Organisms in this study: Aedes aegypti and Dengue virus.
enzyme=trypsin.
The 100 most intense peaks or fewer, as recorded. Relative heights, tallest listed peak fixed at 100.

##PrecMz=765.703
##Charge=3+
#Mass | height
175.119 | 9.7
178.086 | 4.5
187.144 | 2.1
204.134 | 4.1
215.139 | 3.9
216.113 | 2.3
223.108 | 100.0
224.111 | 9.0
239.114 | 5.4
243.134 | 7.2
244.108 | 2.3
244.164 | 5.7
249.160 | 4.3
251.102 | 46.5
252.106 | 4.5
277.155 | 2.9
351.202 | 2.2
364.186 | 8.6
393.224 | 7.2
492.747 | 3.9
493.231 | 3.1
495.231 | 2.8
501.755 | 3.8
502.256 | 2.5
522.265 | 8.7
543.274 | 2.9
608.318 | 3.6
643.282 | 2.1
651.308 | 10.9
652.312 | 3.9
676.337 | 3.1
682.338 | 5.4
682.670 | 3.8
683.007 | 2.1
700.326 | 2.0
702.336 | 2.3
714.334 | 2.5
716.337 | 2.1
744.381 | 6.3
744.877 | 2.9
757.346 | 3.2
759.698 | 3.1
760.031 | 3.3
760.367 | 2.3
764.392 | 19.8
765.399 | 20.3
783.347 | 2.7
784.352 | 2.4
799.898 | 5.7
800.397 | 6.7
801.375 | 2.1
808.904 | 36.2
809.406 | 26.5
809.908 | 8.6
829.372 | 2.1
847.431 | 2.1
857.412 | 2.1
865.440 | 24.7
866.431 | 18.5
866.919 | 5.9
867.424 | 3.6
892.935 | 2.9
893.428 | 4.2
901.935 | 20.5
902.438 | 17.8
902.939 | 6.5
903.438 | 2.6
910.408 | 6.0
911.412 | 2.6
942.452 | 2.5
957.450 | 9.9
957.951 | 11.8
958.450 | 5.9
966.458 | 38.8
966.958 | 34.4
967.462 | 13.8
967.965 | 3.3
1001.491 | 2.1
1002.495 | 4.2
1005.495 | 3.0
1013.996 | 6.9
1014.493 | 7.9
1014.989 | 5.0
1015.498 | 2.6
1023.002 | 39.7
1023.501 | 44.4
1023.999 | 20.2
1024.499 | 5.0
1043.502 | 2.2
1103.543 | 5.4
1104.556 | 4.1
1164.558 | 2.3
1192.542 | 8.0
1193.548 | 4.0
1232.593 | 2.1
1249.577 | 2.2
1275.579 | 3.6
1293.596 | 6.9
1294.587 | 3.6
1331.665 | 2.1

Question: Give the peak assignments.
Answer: 175.119: y1; 187.144: TL-CO internal; 215.139: TL internal; 223.108: a2; 224.111: a2 iso1; 239.114: TH internal; 243.134: LE internal; 249.160: YL-CO internal; 251.102: b2; 252.106: b2 iso1; 277.155: YL internal; 364.186: b3; 393.224: y3; 492.747: y8-H2O++; 493.231: b4; 501.755: y8++; 502.256: y8++ iso1; 522.265: y4; 543.274: y9-H2O++; 651.308: y5; 652.312: y5 iso1; 682.338: y17+++; 682.670: y17+++ iso1; 683.007: y17+++ iso2; 744.381: y12++; 744.877: y12++ iso1; 757.346: b13-H2O++; 759.698: parent-H2O+++; 760.031: parent-H2O+++ iso1; 760.367: parent-H2O+++ iso2; 799.898: y13-H2O++; 800.397: y13-NH3++; 808.904: y13++; 809.406: y13++ iso1; 809.908: y13++ iso2; 847.431: y7-H2O; 857.412: y14-H2O++; 865.440: y7; 892.935: y15-H2O++; 893.428: y15-NH3++; 901.935: y15++; 902.438: y15++ iso1; 902.939: y15++ iso2; 903.438: y15++ iso3; 957.450: y16-H2O++; 957.951: y16-H2O++ iso1; 958.450: y16-H2O++ iso2; 966.458: y16++; 966.958: y16++ iso1; 967.462: y16++ iso2; 967.965: y16++ iso3; 1002.495: y8; 1013.996: y17-H2O++; 1014.493: y17-H2O++ iso1; 1014.989: y17-H2O++ iso2; 1015.498: y17-H2O++ iso3; 1023.002: y17++; 1023.501: y17++ iso1; 1023.999: y17++ iso2; 1024.499: y17++ iso3; 1103.543: y9; 1164.558: a10; 1192.542: b10; 1193.548: b10 iso1; 1232.593: y10; 1275.579: b11-H2O; 1293.596: b11; 1331.665: y11

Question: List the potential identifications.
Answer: SYLEADERVETHTLEEFAR
Probability: 0.99